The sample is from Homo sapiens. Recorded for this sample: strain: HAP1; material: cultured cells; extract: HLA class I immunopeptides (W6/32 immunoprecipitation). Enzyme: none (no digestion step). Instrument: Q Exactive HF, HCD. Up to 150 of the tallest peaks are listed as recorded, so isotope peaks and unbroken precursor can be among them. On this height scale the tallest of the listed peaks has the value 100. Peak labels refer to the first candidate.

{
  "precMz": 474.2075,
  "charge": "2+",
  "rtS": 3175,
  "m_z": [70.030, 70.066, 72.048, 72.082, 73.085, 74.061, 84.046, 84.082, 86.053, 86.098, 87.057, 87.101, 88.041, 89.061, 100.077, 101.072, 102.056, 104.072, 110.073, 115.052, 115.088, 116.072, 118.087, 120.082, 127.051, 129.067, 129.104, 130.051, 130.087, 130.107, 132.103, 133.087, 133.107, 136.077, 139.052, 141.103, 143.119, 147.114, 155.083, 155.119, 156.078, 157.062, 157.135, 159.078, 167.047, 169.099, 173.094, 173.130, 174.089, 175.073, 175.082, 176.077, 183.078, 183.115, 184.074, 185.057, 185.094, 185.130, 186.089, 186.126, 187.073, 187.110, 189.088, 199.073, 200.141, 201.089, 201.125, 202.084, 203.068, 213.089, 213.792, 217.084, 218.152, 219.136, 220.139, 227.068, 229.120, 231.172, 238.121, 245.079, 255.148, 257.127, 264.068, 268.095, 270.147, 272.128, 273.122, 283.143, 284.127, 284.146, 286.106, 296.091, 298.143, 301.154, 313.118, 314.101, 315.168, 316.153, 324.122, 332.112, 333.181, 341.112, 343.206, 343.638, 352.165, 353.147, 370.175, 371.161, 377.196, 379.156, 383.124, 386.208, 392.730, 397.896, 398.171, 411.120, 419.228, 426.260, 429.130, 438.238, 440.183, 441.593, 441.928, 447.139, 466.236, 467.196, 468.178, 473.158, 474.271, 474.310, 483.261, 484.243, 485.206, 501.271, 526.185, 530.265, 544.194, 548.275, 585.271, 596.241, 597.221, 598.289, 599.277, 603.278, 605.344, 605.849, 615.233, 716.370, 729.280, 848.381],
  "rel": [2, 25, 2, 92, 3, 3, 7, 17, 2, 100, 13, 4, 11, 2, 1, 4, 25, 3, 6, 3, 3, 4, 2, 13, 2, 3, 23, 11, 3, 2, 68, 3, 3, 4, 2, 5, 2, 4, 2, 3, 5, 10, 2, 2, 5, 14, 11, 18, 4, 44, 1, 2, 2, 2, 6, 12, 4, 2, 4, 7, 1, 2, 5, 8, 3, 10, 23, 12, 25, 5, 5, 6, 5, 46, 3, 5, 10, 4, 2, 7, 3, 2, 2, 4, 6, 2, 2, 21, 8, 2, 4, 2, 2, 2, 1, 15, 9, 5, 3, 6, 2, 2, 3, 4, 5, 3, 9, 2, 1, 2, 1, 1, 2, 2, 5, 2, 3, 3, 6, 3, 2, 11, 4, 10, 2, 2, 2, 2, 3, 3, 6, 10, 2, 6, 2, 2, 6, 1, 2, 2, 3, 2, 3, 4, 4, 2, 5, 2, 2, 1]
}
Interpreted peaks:
70.066: P immonium
84.046: E-H2O immonium
86.098: L/I immonium
87.057: N immonium
87.101: L/I immonium isotope
88.041: a1
102.056: E immonium
132.103: y1
133.107: y1 isotope
141.103: int PA-CO
169.099: int PA
174.089: int NS-CO
175.073: a2
176.077: a2 isotope
184.074: int NS-H2O
185.057: b2-H2O
185.094: int DP-CO
186.089: int AN
189.088: int SE-CO
199.073: int SE-H2O
201.125: y2-H2O
202.084: int NS
203.068: b2
213.089: int DP
217.084: int SE
219.136: y2
220.139: y2 isotope
227.068: int ED-H2O
245.079: int ED
273.122: int ANS
283.143: int PAN
284.127: int DPA
284.146: int PAN isotope
314.101: b3-H2O
315.168: y3-H2O
316.153: y3-NH3
332.112: b3
333.181: y3
370.175: int PANS
386.208: y4-H2O
398.171: int DPAN
429.130: b4-H2O
447.139: b4
483.261: y5-H2O
484.243: y5-NH3
501.271: y5
526.185: b5-H2O
544.194: b5
597.221: b6-H2O
598.289: y6-H2O
599.277: y6-NH3
615.233: b6
729.280: b7
Putative peptide: DSEDPANSL - firm
Modifications: none
Explained intensity: 58%
Protein match: Integral membrane protein 2A (ITM2A, O43736)
Protein positions: 93-101
Neutral mass: 946.400 Da